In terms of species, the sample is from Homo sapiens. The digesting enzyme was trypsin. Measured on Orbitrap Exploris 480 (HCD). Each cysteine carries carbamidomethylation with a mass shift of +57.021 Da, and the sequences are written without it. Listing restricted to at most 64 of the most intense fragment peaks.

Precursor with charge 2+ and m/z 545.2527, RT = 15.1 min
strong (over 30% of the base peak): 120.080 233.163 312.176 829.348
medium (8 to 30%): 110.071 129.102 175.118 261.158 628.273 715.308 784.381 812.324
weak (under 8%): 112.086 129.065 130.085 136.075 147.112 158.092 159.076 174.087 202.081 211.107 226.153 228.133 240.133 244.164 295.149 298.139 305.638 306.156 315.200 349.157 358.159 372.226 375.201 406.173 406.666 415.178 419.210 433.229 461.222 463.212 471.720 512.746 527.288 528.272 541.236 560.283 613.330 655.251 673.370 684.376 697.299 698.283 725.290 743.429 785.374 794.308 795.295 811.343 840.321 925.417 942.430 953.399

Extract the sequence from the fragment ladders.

Given a precursor m/z of 545.2527 and a charge of 2+, the neutral mass equals 1088.491 Da.

Start at 19.018 (water plus a proton) and follow the y series from the C-terminus:
y1 175.118: +156.100 = R
y2 312.176: +137.058 = H
y? 628.273: +316.097 = an open gap
y? 715.308: +87.035 = S
y? 829.348: +114.040 = N
y? 942.430: +113.082 = L/I
Difference between MH+ and the last y ion: 147.07 = F

b ladder from the N-terminus, baseline proton = 1.007:
b2 261.158: +260.151 = a gap (could be F + L/I, in either order)
b3 375.201: +114.043 = N

Sequence with mass gaps: FLNS[gap 316.097]HR. Each L may be isoleucine.

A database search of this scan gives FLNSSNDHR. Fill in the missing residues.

316.097: SND, 316.102 by calculation
Total: 1088.500 Da calculated, 1088.491 Da from the precursor.

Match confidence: 99%
Annotated peaks: 175.118 -> y1, 312.176 -> y2, 628.273 -> y5, 715.308 -> y6, 358.159 -> y6++, 829.348 -> y7, 415.178 -> y7++, 942.430 -> y8, 471.720 -> y8++, 261.158 -> b2, 375.201 -> b3, 158.092 -> y1-NH3, 295.149 -> y2-NH3, 305.638 -> y5-H2O++, 697.299 -> y6-H2O, 698.283 -> y6-NH3, 811.343 -> y7-H2O, 812.324 -> y7-NH3, 406.173 -> y7-H2O++, 406.666 -> y7-NH3++, 463.212 -> y8-NH3++, 233.163 -> a2, 174.087 -> int NS-CO, 202.081 -> int NS, 228.133 -> int LN, 110.071 -> Imm-H, 112.086 -> Imm-R-NH3, 120.080 -> Imm-F